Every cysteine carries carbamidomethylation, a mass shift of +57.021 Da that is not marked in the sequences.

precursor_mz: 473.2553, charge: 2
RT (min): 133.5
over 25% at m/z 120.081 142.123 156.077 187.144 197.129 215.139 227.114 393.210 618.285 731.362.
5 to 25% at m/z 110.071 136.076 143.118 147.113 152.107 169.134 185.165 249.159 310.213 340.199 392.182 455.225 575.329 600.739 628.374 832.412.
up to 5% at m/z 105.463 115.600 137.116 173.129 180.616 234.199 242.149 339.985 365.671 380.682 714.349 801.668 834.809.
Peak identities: y1+ 156.077 | y2+ 227.114 | y3+ 340.199 | y4+ 455.225 | y5+ 618.285 | y7+ 832.412 | b2+ 215.139 | b2-H2O+ 197.129 | b3-H2O+ 310.213 | a2+ 187.144 | int LYD 392.182 | imm(H) 110.071 | imm(Y) 136.076
Possible identities:
1. LTLYDIAH	firm, 99%
Modifications: none; Elemental formula: C44H68N10O13; Monoisotopic mass: 944.4967 Da; Mass error: -0.7 ppm; Backbone bonds with an ion: 7 of 7; Precursor neutral mass: 944.496 Da; Residues whose order the peaks leave open: none

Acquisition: The origin of the sample is Homo sapiens. Fragmentation by HCD.